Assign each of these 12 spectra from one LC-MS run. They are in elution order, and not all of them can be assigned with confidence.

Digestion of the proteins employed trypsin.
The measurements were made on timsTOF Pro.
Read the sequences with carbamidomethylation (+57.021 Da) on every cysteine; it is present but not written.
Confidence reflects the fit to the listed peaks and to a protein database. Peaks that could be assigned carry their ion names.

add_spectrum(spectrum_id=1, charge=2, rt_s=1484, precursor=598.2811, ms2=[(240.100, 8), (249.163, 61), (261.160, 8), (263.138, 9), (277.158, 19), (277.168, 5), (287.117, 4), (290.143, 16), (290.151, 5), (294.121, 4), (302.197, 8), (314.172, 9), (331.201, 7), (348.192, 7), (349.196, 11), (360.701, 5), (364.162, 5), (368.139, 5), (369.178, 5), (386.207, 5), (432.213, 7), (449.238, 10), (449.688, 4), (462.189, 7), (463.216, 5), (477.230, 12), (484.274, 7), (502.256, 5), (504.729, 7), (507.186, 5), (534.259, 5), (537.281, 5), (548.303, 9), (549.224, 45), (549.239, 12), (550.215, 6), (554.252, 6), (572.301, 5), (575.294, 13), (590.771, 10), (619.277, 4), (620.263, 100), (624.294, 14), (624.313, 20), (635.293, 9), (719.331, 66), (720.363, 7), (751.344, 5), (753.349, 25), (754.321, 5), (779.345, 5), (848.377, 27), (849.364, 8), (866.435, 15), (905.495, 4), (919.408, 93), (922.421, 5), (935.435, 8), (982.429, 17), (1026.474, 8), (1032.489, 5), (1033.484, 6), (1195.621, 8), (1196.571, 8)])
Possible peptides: unassigned

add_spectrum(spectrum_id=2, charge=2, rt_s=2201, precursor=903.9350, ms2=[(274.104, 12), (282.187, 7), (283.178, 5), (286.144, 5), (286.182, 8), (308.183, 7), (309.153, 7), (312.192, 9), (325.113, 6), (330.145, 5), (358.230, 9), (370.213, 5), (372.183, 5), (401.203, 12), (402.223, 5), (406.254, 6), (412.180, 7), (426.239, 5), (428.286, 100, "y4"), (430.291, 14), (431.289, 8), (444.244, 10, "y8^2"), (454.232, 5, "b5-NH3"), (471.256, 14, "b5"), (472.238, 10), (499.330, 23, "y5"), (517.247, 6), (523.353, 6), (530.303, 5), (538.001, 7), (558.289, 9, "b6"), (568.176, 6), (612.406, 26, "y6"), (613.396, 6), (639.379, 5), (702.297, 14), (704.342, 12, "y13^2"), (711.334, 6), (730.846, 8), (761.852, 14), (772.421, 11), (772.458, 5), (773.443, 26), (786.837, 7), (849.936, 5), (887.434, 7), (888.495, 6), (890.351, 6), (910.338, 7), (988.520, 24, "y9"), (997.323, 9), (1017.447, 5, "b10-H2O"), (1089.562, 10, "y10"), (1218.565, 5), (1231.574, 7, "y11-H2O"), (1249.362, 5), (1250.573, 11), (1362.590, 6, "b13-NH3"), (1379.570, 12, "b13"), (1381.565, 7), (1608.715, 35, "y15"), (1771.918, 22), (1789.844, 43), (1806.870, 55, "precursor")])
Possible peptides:
- VVSNASCTTN[Deamidated]CLAPIAK 0.50
- VVSNASCTTN[Deamidated]CLAPLAK 0.50
Mass alone cannot separate the I and L versions.

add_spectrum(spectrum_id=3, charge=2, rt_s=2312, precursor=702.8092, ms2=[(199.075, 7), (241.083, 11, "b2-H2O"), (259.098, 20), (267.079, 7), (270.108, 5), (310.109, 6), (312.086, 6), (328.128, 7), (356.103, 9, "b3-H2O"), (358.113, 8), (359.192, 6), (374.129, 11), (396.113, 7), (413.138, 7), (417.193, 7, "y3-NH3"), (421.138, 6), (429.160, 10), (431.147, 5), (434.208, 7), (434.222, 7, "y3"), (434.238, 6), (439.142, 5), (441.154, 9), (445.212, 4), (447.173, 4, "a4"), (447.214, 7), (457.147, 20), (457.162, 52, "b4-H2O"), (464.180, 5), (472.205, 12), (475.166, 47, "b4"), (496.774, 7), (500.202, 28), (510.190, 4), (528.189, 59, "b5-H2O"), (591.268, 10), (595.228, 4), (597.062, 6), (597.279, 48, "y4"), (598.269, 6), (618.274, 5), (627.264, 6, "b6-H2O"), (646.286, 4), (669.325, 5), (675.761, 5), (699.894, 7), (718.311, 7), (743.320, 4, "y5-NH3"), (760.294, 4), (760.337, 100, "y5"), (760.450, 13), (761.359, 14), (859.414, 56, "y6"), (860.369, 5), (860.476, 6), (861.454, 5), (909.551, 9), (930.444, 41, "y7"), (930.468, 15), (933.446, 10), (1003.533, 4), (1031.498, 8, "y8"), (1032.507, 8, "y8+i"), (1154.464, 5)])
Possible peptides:
- [Formyl]-TEDTAVYYCVR 0.90
Molecular formula: C60H89N15O22S; Calculated monoisotopic mass: 1403.6027 Da; Mass error: +0.8 ppm; Bonds covered: 6 of 10

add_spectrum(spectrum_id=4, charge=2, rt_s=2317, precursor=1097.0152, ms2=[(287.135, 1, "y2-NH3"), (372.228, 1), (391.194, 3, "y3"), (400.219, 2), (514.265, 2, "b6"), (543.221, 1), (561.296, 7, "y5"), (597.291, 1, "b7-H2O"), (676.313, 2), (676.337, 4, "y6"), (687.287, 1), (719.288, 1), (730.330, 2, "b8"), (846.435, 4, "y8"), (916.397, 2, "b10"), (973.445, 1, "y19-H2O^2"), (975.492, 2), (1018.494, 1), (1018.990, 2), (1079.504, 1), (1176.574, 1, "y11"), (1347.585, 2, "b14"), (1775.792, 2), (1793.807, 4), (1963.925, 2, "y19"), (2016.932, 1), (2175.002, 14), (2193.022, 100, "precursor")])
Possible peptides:
- TAGLNGTDGETTTQGLDGLSER 0.85
Molecular formula: C87H145N27O39; Calculated monoisotopic mass: 2192.0193 Da; Mass error: -1.6 ppm; Bonds covered: 9 of 21; Termini: one end was not made by the enzyme

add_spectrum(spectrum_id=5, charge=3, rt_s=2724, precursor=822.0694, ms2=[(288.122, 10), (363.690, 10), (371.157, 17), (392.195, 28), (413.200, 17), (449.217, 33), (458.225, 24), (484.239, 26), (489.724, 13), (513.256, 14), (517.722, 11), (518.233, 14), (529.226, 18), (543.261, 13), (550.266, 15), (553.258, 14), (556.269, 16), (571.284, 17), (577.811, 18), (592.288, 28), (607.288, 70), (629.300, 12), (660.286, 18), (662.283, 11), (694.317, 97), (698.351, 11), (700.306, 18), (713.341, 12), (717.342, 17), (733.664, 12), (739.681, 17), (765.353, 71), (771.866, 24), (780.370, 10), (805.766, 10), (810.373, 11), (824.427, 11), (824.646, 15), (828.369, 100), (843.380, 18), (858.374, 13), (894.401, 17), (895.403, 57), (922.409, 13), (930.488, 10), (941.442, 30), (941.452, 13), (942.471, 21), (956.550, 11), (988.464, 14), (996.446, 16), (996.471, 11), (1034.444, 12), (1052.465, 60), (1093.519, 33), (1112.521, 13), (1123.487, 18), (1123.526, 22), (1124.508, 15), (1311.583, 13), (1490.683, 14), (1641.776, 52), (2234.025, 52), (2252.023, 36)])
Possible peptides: unidentified

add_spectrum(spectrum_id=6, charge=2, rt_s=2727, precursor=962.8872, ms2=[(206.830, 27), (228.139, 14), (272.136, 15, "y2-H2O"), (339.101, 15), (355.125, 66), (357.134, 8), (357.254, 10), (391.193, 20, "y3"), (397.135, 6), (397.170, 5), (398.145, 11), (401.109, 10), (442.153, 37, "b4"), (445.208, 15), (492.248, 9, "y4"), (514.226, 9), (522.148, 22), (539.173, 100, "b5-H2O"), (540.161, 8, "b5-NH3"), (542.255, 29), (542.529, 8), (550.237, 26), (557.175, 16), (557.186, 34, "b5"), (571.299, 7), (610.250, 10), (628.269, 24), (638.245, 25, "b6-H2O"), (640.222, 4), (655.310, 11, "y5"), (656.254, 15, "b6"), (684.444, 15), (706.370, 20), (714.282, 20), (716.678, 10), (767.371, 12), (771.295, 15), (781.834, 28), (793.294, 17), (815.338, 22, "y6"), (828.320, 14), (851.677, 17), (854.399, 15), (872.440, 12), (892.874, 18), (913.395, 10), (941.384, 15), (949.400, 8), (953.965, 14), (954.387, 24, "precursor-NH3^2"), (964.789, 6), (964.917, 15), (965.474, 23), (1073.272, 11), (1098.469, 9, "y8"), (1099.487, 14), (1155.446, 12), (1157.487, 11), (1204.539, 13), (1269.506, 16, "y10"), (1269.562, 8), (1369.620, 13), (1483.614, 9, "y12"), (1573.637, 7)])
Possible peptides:
- N[Deamidated]PDNDVNGPWCYTTDR 0.80
- NPDN[Deamidated]DVNGPWCYTTDR 0.15
Localization is not certain.

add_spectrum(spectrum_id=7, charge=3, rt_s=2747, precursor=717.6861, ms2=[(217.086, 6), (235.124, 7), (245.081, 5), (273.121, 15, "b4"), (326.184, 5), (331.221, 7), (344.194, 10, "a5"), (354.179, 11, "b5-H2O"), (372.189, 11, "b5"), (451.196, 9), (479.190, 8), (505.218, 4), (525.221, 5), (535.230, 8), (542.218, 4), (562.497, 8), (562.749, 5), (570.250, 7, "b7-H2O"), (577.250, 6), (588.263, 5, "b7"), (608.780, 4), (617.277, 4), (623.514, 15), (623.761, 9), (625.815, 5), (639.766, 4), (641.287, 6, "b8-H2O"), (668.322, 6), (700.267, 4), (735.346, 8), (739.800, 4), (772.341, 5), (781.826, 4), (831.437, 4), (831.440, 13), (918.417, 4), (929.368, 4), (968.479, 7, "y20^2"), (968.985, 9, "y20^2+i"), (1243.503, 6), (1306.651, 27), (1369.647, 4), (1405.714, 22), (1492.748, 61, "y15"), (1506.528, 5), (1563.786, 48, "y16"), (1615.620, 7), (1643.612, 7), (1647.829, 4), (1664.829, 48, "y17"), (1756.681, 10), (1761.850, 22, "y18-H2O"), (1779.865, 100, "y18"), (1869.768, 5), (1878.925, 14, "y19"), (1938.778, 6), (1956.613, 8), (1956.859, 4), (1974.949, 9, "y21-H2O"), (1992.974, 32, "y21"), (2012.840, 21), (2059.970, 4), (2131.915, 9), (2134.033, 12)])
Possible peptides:
- GTGGVDTAAVGGTFDISNADRLG 0.70

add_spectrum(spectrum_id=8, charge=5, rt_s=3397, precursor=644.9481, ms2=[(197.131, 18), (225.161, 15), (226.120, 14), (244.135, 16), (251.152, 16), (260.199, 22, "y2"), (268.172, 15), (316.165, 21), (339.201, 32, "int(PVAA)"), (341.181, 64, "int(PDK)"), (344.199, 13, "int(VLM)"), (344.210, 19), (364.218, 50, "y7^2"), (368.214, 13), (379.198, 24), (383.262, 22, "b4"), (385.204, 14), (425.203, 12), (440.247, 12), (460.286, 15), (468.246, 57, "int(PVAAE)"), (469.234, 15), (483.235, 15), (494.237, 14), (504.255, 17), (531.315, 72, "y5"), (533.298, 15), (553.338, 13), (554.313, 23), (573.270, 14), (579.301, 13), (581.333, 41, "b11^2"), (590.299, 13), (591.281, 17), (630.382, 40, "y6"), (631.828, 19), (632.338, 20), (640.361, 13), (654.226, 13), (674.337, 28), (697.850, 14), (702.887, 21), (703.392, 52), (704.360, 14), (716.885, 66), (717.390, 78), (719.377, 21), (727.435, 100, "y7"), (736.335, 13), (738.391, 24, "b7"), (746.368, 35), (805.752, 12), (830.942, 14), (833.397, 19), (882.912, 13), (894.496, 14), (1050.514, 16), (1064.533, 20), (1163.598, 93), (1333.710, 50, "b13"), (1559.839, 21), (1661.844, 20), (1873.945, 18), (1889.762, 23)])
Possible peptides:
- AVVLMSHLGRPDGNPMPDKFSLKPVAAELK as its M+3 isotope 0.50
- AVVLMSHLGRPDGN[Deamidated]PMPDKFSLKPVAAELK as its M+2 isotope 0.40
The 1 Da shift has two readings: isotope or deamidation.

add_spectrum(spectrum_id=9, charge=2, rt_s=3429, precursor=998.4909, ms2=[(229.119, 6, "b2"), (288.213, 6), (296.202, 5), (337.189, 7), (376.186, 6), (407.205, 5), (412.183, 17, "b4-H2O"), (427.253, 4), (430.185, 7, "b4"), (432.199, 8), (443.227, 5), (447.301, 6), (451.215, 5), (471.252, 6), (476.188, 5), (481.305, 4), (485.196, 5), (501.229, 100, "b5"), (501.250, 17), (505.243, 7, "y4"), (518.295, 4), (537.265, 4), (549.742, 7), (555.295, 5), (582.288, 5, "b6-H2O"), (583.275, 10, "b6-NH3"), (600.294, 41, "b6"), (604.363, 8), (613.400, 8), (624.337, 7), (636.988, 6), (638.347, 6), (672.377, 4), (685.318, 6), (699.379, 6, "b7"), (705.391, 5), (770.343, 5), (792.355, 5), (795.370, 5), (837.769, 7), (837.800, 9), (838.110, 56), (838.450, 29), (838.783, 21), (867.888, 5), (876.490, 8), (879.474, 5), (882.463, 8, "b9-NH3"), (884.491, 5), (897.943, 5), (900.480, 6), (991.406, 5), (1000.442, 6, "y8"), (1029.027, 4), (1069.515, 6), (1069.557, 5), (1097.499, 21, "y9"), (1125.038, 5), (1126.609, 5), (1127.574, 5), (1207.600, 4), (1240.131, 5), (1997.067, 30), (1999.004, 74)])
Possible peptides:
- [Formyl]-TVSNAVVTVPAYFNDSQR 0.40

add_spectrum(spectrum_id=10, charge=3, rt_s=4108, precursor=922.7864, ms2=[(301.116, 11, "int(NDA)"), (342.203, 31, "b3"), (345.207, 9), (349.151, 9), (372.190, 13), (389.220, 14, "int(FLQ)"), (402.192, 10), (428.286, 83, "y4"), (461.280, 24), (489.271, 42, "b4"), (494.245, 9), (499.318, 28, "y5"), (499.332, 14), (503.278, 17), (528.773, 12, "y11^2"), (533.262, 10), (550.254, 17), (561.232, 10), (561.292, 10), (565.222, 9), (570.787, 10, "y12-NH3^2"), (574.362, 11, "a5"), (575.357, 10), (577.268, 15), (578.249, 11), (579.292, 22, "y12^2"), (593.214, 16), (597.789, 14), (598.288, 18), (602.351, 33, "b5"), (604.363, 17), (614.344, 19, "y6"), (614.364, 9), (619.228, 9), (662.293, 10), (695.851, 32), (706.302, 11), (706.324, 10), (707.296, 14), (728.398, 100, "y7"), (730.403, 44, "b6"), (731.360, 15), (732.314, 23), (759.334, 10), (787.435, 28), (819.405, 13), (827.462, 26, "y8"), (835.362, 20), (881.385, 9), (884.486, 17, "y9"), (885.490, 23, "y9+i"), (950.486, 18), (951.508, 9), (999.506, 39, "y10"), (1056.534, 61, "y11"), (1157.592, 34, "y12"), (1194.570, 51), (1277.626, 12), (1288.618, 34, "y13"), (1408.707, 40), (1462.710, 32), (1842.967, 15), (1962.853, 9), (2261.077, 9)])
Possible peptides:
- IVEFLQSMDEITAMTGDGVNDAPALK as its M+1 isotope 0.65
- IVEFLQAMDEITAM[Oxidation]TGDGVNDAPALK as its M+1 isotope 0.35
The fragments do not clearly separate these candidates.

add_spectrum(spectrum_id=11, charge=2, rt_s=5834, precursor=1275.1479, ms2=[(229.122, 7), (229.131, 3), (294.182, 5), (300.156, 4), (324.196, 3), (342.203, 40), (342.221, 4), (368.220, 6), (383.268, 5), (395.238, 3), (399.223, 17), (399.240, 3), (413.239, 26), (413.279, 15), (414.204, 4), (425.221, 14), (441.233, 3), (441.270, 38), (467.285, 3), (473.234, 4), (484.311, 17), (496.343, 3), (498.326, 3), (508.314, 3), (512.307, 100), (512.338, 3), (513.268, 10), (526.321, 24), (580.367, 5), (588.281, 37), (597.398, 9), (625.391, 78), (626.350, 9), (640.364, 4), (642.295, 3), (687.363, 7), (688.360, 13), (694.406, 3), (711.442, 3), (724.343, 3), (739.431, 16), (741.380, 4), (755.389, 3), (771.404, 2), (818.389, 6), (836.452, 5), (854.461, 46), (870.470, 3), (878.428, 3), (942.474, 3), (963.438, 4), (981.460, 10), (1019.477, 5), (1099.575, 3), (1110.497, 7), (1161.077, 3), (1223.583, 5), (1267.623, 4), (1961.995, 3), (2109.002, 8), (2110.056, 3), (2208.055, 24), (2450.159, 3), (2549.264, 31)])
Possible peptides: unknown

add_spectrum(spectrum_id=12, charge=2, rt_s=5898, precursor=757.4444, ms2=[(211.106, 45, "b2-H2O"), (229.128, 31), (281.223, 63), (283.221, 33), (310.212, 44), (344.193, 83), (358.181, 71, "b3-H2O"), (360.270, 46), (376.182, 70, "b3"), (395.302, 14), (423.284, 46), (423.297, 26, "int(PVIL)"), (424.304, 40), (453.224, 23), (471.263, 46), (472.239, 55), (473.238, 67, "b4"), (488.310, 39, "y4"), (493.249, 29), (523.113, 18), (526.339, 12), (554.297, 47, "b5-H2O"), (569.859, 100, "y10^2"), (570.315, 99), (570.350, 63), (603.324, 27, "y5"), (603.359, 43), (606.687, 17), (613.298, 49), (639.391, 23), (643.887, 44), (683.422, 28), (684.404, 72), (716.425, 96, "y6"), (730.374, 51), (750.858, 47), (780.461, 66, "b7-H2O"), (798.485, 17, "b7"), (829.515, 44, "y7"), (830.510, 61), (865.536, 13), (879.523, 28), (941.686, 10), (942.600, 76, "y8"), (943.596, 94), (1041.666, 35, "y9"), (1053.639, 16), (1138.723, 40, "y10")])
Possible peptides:
- [Formyl]-LSFPVILIDEVLK 0.80
- LS[Formyl]FPVILIDEVLK 0.05
Localization is not certain.